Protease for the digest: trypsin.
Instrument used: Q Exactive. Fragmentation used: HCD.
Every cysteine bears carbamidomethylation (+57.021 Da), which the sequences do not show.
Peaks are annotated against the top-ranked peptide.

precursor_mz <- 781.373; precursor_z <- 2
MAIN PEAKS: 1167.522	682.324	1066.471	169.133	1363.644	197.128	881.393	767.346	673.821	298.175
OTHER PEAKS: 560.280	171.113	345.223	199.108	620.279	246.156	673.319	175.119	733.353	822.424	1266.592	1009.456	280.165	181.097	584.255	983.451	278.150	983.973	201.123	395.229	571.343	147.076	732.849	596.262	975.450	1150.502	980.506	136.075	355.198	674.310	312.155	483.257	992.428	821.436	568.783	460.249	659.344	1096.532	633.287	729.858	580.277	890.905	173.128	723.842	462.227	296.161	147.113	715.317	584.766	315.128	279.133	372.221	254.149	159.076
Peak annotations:
| m/z | ion |
|---|---|
| 175.119 | y1+ |
| 246.156 | y2+ |
| 345.223 | y3+ |
| 460.249 | y4+ |
| 620.279 | y5+ |
| 767.346 | y6+ |
| 881.393 | y7+ |
| 1009.456 | y8+ |
| 1066.471 | y9+ |
| 1167.522 | y10+ |
| 1266.592 | y11+ |
| 1363.644 | y12+ |
| 682.324 | y12++ |
| 732.849 | y13++ |
| 199.108 | b2+ |
| 296.161 | b3+ |
| 395.229 | b4+ |
| 992.428 | y8-NH3+ |
| 1150.502 | y10-NH3+ |
| 673.319 | y12-H2O++ |
| 723.842 | y13-H2O++ |
| 181.097 | b2-H2O+ |
| 278.150 | b3-H2O+ |
| 171.113 | a2+ |
| 159.076 | internal TG |
| 169.133 | internal PV-CO |
| 173.128 | internal VT-CO |
| 197.128 | internal PV |
| 201.123 | internal VT |
| 280.165 | internal TPV-H2O |
| 298.175 | internal TPV |
| 355.198 | internal PVTG |
| 483.257 | internal PVTGQ |
| 673.821 | y12-H2O++ 13C |
Match: PTPVTGQNFCDVAR
P(correct): 99%
Runners-up: -
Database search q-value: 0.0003; Observed mass: 1560.731 Da; Specificity: one end was not made by the enzyme; Order not shown by the fragments: none